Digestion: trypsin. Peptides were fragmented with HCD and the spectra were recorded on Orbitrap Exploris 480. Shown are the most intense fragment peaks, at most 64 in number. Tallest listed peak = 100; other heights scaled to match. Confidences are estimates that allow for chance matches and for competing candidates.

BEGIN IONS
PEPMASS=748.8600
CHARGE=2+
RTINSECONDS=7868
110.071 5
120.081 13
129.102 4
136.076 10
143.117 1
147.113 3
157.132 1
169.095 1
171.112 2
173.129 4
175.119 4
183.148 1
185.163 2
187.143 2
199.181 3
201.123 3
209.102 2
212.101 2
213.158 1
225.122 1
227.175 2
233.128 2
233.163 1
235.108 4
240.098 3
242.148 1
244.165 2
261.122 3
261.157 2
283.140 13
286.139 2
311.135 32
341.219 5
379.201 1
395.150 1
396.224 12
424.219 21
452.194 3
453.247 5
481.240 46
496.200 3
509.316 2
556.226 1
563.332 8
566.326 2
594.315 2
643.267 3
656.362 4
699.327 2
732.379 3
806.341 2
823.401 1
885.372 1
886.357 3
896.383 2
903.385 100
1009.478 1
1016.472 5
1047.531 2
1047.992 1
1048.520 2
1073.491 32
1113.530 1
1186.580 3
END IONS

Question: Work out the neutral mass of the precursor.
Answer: A neutral mass of 1495.705 Da follows from (m/z − 1.00728) × 2.

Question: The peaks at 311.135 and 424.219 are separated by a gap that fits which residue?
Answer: The gap comes to 113.084. The residue that fits is leucine or isoleucine (L/I), residue mass 113.084.

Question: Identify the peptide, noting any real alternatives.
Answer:
  [Gln->pyro-Glu]-QGAALGIPYFTAC[Methylthio]R (almost certain, 99%)

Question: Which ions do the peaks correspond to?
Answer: 903.385 = y7, 481.240 = b6, 1073.491 = y9, 311.135 = b4, 424.219 = b5, 283.140 = a4, 120.081 = imm(F), 396.224 = a5, 136.076 = imm(Y), 1016.472 = y8, 453.247 = a6, 175.119 = y1, 452.194 = y7++, 643.267 = y5, 886.357 = y7-NH3, 240.098 = b3, 261.122 = internal-PY, 1186.580 = y10, 496.200 = y4, 233.128 = internal-PY-CO, 806.341 = y6, 212.101 = a3, 171.112 = internal-LG, 885.372 = y7-H2O, 143.117 = internal-LG-CO, 242.148 = internal-ALG, 395.150 = y3